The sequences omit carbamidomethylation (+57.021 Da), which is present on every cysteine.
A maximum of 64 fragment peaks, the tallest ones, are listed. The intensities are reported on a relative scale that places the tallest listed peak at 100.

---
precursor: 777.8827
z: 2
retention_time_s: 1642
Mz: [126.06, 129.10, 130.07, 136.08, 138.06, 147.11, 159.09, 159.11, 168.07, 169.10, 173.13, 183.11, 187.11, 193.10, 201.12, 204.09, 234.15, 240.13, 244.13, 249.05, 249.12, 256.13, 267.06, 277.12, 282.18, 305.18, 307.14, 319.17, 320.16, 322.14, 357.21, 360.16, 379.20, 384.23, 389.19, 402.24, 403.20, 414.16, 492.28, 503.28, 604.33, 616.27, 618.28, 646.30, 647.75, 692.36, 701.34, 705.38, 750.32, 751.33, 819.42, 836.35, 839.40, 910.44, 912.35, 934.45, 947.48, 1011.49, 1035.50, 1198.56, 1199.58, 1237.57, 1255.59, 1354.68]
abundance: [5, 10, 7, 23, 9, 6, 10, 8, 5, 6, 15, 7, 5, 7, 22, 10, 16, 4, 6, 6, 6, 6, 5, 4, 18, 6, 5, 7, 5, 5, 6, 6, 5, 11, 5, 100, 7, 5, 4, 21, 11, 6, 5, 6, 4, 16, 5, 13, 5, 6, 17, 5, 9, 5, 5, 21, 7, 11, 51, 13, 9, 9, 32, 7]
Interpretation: LSVGYTDNTTTPASK
Match confidence: 99%
Other candidates: none in contention
Calculated mass: 1553.7573 Da
Share of listed intensity explained: 67%
Bonds covered: 13 of 14
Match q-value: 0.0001
Precursor neutral mass: 1553.751 Da
Annotation: 147.11 is y1 +K | 234.15 is y2 +S | 305.18 is y3 +A | 402.24 is y4 +P | 503.28 is y5 +T | 604.33 is y6 +T | 705.38 is y7 +T | 819.42 is y8 +N | 934.45 is y9 +D | 1035.50 is y10 +T | 1198.56 is y11 +Y | 1255.59 is y12 +G | 201.12 is b2 +LS | 357.21 is b4 +VG | 129.10 is y1-H2O | 384.23 is y4-H2O | 1237.57 is y12-H2O | 183.11 is b2-H2O | 282.18 is b3-H2O | 173.13 is a2 | 159.11 is int. SV-CO | 169.10 is int. PA | 187.11 is int. SV | 244.13 is int. SVG | 256.13 is int. PAS | 320.16 is int. VGY | 322.14 is int. GYT | 136.08 is Y immonium

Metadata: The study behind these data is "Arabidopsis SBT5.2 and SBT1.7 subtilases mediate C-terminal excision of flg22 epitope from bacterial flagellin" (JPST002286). Sample conditions: organism: Arabidopsis thaliana; strain: Columbia; material: submerged culture medium; genotype: wild type; medium: B5 liquid medium with 1% sucrose; extract: Lys-C/trypsin digest. The digestion used trypsin. Fragment spectra were generated by HCD and measured on Q Exactive.